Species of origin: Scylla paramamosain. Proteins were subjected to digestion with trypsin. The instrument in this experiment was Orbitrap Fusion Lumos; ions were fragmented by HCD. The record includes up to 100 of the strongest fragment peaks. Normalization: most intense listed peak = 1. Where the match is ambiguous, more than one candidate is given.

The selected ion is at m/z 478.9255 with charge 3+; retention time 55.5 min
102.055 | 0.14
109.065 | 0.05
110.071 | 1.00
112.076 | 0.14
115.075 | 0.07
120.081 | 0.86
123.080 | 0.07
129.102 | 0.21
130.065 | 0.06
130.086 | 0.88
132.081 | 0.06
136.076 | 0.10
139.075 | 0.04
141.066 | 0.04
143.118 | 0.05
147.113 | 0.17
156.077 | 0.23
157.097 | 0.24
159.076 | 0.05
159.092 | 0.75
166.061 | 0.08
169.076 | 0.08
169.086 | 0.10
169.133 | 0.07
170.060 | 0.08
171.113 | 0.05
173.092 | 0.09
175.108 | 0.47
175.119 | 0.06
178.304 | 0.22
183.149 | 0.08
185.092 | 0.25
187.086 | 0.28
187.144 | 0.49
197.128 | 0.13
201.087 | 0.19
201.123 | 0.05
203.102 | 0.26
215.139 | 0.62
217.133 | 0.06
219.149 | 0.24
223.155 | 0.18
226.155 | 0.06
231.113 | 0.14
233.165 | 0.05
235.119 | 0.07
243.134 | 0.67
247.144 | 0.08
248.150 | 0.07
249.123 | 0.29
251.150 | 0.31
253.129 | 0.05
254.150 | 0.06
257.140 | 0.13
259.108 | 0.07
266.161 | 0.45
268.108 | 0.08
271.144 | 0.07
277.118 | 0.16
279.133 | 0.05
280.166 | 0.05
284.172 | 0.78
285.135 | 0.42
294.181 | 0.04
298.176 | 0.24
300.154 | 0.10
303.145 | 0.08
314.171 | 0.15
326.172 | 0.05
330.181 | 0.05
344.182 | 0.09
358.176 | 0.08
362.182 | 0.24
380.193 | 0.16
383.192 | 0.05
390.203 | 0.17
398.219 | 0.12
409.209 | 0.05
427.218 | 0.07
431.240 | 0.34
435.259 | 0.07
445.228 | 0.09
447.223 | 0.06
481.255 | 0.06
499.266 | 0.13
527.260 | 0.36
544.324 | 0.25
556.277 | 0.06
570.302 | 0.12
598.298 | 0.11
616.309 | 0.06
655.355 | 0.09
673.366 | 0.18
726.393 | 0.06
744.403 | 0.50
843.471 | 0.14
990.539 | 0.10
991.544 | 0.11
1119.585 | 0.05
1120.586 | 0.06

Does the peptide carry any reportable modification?
No, none.

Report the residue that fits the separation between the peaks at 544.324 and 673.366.
The step is 129.042; glutamate (E) has residue mass 129.043 and matches it.

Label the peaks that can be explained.
ion	m/z
imm H	110.07
y1-17	130.09
imm F	120.08
y2	284.17
y6	744.40
a2	175.11
y2-18	266.16
int ELFH	527.26
y3	431.24
b2	203.10
b2-18	185.09
y4	544.32
b3-18	298.18
y1-18	129.10
y5	673.37
int LEF	390.20
y1	147.11
int AEL	314.17
imm E	102.06
y7	843.47
int LFH	398.22
y8 M+1	991.54
int VAE	300.15
y8	990.54
b4	445.23
y5-18	655.36
int TLE	344.18
b4-18	427.22
y9 M+1	1120.59
int EFVA	447.22
y6-18	726.39
int TLE-18	326.17
y9	1119.59

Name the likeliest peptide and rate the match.
TTLEFVAELFHK (confidence 99%)

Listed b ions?
b2 and b4.

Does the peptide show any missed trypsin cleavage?
Count: 0.